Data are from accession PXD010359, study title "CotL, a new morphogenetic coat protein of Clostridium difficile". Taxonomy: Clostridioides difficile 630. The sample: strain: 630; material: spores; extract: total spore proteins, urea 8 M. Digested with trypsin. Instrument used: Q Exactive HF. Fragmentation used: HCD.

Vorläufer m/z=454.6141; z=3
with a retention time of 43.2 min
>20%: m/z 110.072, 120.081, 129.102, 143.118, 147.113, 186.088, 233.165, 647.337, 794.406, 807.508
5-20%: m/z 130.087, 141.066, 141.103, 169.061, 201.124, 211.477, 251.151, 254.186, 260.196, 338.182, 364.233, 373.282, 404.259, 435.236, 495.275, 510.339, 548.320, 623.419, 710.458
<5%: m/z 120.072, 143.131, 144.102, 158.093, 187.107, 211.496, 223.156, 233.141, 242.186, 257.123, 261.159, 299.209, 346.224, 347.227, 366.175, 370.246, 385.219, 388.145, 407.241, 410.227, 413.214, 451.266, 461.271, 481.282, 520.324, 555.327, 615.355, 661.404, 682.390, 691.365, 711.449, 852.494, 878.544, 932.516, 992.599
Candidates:
- [Carbamidomethyl]-LKANAPSLHIIK 0.50
- LK[Carbamidomethyl]ANAPSLHIIK 0.25
- something unlisted 0.25
Annotated peaks for the first candidate: {"147.113": "y1", "260.196": "y2", "373.282": "y3", "510.339": "y4", "623.419": "y5", "710.458": "y6", "807.508": "y7", "404.259": "y7^2+", "878.544": "y8", "992.599": "y9", "299.209": "b2", "370.246": "b3", "555.327": "b5", "852.494": "b8", "495.275": "b9^2+", "129.102": "y1-18", "130.087": "y1-17", "242.186": "y2-18", "141.103": "b2-18^2+", "143.118": "a1", "257.123": "internal ANA", "338.182": "internal SLH", "364.233": "internal LHI", "385.219": "internal KANA", "435.236": "internal PSLH", "451.266": "internal SLHI", "548.320": "internal PSLHI", "661.404": "internal PSLHII", "110.072": "immonium H"}